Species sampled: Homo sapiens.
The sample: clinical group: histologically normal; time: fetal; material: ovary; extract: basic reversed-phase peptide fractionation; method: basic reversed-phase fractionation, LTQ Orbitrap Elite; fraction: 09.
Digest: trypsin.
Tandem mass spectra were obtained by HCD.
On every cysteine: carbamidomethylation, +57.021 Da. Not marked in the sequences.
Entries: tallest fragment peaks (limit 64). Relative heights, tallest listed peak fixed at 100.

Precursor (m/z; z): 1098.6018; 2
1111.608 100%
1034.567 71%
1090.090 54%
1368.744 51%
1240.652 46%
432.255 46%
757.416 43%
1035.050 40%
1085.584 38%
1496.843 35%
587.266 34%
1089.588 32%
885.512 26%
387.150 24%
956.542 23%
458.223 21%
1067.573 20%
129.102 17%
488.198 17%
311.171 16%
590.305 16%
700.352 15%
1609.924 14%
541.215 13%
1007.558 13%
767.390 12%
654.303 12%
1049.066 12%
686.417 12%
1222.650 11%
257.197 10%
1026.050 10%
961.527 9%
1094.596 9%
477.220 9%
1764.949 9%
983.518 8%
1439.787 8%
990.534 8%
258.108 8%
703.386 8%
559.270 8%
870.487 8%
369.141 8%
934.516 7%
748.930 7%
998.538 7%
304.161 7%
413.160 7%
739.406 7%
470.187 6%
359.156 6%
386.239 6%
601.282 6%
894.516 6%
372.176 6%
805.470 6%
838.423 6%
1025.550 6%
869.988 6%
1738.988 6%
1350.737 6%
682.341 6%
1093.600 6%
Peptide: VTQEEIKKEPEKPIDREK (confident, 99%)
Modified residues: none; Chemical formula: C95H162N26O33; Theoretical neutral mass: 2195.1798 Da; Mass error: +4.2 ppm; Protein match: Histone deacetylase complex subunit SAP18 (SAP18, O00422); Location: 7-24; Organism: Homo sapiens; Observed mass: 2195.189 Da; Residues whose order the peaks leave open: P10-E11, P13-D15, R16-E17
Peak assignments:
1111.608 100% y9
1034.567 71% none
1090.090 54% p-17(2+)
1368.744 51% y11
1240.652 46% y10
432.255 46% y3
757.416 43% y6
1035.050 40% none
1085.584 38% b9
1496.843 35% y12
587.266 34% b5
1089.588 32% p-18(2+)
885.512 26% y7
387.150 24% int(QEE)
956.542 23% b8
458.223 21% b4
1067.573 20% b9-18
129.102 17% y1-18
488.198 17% int(TQEE)
311.171 16% b3-18
590.305 16% none
700.352 15% b6
1609.924 14% y13
541.215 13% none
1007.558 13% none
767.390 12% none
654.303 12% none
1049.066 12% y17(2+)
686.417 12% none
1222.650 11% y10-18
257.197 10% int(KK)
1026.050 10% b17(2+) M+1
961.527 9% none
1094.596 9% y9-17
477.220 9% none
1764.949 9% b15
983.518 8% none
1439.787 8% b12
990.534 8% none
258.108 8% int(QE)
703.386 8% none
559.270 8% a5
870.487 8% y14(2+) M+1
369.141 8% int(QEE-18)
934.516 7% y15(2+)
748.930 7% y12(2+)
998.538 7% y16(2+)
304.161 7% none
413.160 7% none
739.406 7% y6-18
470.187 6% none
359.156 6% int(TQE)
386.239 6% int(KKE)
601.282 6% none
894.516 6% none
372.176 6% int(EEI)
805.470 6% y13(2+)
838.423 6% none
1025.550 6% b17(2+)
869.988 6% y14(2+)
1738.988 6% y14
1350.737 6% y11-18
682.341 6% b6-18
1093.600 6% y9-18